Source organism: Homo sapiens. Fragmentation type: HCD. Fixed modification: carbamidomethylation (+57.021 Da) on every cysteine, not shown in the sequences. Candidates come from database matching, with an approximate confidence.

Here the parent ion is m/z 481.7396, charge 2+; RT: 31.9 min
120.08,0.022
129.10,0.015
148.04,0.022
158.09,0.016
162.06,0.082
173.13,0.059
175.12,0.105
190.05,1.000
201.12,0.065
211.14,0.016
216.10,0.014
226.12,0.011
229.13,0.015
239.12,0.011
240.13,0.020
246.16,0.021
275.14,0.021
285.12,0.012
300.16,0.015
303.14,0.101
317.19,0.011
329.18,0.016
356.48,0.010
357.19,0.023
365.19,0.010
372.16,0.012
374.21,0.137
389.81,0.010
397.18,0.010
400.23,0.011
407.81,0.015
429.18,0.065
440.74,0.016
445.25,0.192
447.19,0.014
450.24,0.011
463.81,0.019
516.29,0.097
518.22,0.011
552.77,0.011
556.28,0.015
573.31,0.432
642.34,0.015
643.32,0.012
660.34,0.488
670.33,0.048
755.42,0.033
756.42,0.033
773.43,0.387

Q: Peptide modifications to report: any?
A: Yes. What should be reported: acetylation on the N-terminus and oxidation on M1.

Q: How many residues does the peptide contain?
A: 10 residues in total.

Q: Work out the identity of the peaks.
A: 175.12 (y1), 246.16 (y2), 317.19 (y3), 374.21 (y4), 445.25 (y5), 516.29 (y6), 573.31 (y7), 660.34 (y8), 773.43 (y9), 190.05 (b1), 303.14 (b2), 447.19 (b4), 518.22 (b5), 158.09 (y1-NH3), 229.13 (y2-NH3), 300.16 (y3-NH3), 357.19 (y4-NH3), 556.28 (y7-NH3), 642.34 (y8-H2O), 643.32 (y8-NH3), 755.42 (y9-H2O), 285.12 (b2-H2O), 372.16 (b3-H2O), 429.18 (b4-H2O), 162.06 (a1), 275.14 (a2), 173.13 (int(LS-CO)), 201.12 (int(LS)), 216.10 (int(SGA)), 329.18 (int(LSGA))

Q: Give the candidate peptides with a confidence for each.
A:
1. (+42.01)-M(+15.99)LSGAAGAAR [0.99]

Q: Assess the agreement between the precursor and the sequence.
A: The calculated m/z comes out at 481.7398, for an error of -0.5 ppm.

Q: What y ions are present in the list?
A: y1, y2, y3, y4, y5, y6, y7, y8 and y9.

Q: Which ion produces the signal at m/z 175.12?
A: m/z 175.12 is labelled y1, which refers to the last residue (R), charge 1+.

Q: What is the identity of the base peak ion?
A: The peak at m/z 190.05 is b1: the first residue (M), charge 1+.